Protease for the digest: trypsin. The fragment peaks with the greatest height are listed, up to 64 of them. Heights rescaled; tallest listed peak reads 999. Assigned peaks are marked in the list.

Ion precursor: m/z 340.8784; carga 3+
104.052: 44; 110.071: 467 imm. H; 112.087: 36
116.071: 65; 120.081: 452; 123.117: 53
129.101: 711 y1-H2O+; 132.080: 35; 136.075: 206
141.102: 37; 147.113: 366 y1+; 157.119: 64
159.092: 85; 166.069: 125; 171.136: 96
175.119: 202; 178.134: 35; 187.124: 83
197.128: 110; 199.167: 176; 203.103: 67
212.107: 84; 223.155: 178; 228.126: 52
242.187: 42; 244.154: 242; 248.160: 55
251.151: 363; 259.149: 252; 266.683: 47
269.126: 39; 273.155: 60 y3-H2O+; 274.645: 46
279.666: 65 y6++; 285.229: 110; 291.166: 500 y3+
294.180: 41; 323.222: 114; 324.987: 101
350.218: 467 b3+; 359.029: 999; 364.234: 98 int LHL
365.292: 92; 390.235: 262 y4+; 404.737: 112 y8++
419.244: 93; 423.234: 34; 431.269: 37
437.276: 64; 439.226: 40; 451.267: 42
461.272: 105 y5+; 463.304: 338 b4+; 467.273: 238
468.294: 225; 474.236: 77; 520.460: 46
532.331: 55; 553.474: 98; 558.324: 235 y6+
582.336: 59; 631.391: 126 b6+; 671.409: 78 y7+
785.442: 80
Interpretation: VLHLPAVGSK 0.99
PTMs: none; Molecular formula: C47H81N13O12; Monoisotopic mass: 1019.6128 Da; Intensity explained: 40%; Neutral mass: 1019.613 Da; Residues the ladder does not order: V1-L2, G8-S9